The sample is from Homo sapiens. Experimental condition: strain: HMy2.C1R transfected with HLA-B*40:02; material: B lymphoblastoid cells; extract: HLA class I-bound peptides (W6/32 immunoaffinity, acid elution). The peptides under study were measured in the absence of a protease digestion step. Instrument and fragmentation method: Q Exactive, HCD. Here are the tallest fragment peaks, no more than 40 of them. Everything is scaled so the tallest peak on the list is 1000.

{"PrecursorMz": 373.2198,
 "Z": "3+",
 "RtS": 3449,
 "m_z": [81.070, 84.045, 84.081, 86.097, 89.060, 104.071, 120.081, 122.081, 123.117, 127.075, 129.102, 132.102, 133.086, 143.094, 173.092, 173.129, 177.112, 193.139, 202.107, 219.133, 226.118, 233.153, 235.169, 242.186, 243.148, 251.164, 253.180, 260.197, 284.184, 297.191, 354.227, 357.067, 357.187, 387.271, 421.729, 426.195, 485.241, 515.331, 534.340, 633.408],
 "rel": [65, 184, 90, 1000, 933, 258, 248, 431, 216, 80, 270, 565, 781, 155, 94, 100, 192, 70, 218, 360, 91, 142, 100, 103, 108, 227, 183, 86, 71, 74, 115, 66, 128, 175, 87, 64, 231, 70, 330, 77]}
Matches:
- REAQVFVRL (confident, 99%)
Elemental formula: C50H84N16O13; Theoretical neutral mass: 1116.6404 Da; Precursor mass error: -2.5 ppm; Intensity explained: 33%; Bonds covered: 5 of 8; Protein: Protein unc-13 homolog D (UNC13D, Q70J99); Location: 1065-1073; Taxon: Homo sapiens
Assignments: 86.097 (Imm-L/I), 132.102 (y1), 534.340 (y4), 120.081 (Imm-F), 485.241 (b4), 84.045 (Imm-E-H2O), 387.271 (y3), 357.187 (b3), 633.408 (y5)